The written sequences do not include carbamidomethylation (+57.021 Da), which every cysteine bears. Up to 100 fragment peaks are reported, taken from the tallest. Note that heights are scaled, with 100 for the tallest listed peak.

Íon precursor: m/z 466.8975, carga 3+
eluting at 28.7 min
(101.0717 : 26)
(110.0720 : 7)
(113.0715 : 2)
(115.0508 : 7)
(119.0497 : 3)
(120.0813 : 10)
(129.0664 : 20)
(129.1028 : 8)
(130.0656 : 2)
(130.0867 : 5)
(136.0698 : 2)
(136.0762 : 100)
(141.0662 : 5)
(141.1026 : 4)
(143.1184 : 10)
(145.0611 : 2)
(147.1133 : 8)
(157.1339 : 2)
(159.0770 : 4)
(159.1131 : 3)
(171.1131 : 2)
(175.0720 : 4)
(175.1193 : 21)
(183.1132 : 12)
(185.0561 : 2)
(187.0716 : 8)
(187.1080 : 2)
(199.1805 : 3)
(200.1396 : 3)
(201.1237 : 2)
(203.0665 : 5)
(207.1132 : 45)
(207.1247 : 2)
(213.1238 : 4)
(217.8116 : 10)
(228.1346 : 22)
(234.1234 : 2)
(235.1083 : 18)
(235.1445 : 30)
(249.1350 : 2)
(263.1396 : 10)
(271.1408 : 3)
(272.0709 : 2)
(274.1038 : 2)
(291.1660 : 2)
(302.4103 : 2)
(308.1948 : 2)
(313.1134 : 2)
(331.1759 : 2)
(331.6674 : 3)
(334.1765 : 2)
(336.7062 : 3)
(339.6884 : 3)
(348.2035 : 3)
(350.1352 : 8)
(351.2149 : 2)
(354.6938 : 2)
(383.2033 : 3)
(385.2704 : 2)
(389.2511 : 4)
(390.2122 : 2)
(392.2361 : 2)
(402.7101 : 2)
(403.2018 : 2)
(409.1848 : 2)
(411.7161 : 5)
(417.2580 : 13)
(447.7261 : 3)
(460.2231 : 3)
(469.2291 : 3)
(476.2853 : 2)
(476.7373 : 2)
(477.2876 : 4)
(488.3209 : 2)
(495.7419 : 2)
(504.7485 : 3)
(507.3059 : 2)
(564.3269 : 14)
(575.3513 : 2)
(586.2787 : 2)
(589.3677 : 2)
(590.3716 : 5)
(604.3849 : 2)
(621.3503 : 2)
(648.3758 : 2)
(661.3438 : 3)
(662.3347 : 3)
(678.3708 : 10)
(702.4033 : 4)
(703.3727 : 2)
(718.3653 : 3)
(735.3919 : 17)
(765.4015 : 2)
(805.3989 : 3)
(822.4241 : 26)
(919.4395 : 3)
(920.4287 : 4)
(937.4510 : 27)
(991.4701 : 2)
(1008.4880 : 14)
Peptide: GAVYADSGNFK[GG]R
How sure: 99%
Not ruled out: nothing close
Modified residues: a diglycine remnant of ubiquitin on K11
Mass error: +1.4 ppm
Matched intensity: 75%
Bond coverage: 10 of 11
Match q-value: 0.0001
Protein match: Protein fem-1 homolog C (FEM1C, Q96JP0)
Residues: 345-356
Organism: Homo sapiens
Order taken from the database: G1-A2
Peak labels:
  101.0717 a2
  120.0813 imm(F)
  129.0664 b2
  136.0762 imm(Y)
  143.1184 int. AV-CO
  145.0611 int. SG
  159.0770 int. AD-CO
  171.1131 int. AV
  175.0720 int. DS-CO
  175.1193 y1
  185.0561 int. DS-H2O
  187.0716 int. AD
  200.1396 a3
  203.0665 int. DS
  207.1132 int. YA-CO
  228.1346 b3
  235.1083 int. YA
  235.1445 int. VY-CO
  263.1396 int. VY
  274.1038 int. ADS
  331.1759 y4-NH3^2+
  334.1765 int. AVY
  339.6884 y4^2+
  350.1352 int. YAD
  390.2122 int. FK[GG]
  402.7101 y6-H2O^2+
  403.2018 y6-NH3^2+
  411.7161 y6^2+
  417.2580 y2
  460.2231 y7-H2O^2+
  469.2291 y7^2+
  495.7419 y8-H2O^2+
  504.7485 y8^2+
  564.3269 y3
  586.2787 y9^2+
  661.3438 y4-NH3
  678.3708 y4
  718.3653 y5-NH3
  735.3919 y5
  805.3989 y6-NH3
  822.4241 y6
  919.4395 y7-H2O
  920.4287 y7-NH3
  937.4510 y7
  991.4701 y8-NH3
  1008.4880 y8

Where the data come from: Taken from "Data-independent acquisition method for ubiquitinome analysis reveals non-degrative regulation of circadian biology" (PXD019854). The material is from Homo sapiens. Experimental condition: strain: U2OS; material: cells; treatment: MG132 (proteasome inhibitor); dose: 10 µM; time: 4 h; medium: DMEM with 10% fetal bovine serum; extract: diGly (K-ε-GG) antibody enrichment; fraction: pool P2. Enzymatic digestion was performed using trypsin. Instrument = Q Exactive; fragmentation = HCD.